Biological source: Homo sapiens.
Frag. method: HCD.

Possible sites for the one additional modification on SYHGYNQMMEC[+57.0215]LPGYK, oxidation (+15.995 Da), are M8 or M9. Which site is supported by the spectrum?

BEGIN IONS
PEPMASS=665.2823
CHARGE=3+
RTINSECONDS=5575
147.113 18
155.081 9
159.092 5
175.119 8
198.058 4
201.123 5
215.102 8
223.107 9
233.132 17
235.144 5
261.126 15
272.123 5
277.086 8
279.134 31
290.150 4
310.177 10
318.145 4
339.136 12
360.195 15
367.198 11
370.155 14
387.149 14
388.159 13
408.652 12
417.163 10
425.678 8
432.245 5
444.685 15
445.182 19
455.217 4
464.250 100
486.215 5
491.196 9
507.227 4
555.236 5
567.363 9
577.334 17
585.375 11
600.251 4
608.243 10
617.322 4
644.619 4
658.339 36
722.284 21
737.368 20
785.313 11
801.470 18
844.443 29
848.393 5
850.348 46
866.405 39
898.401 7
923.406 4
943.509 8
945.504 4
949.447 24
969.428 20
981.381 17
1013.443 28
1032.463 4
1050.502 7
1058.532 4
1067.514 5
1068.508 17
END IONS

The location is M9: SYHGYNQMM[+15.9949]EC[+57.0215]LPGYK. Checked against b8^2 at 491.196, b8 at 981.381 and y8 at 1013.443: M9 fits, no fit for M8.

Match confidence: secure
Fragment ions: [(147.113, "y1"), (155.081, "int(PG)"), (223.107, "a2"), (277.086, "int(M[+15.9949]E)"), (310.177, "y2"), (318.145, "int(PGY)"), (367.198, "y3"), (370.155, "b3-18"), (388.159, "b3"), (417.163, "b7-17^2"), (425.678, "b7^2"), (445.182, "b4"), (464.250, "y4"), (491.196, "b8^2"), (507.227, "y8^2"), (577.334, "y5"), (608.243, "b5"), (722.284, "b6"), (737.368, "y6"), (848.393, "y7-18"), (850.348, "b7"), (866.405, "y7"), (949.447, "y8-64"), (981.381, "b8"), (1013.443, "y8")]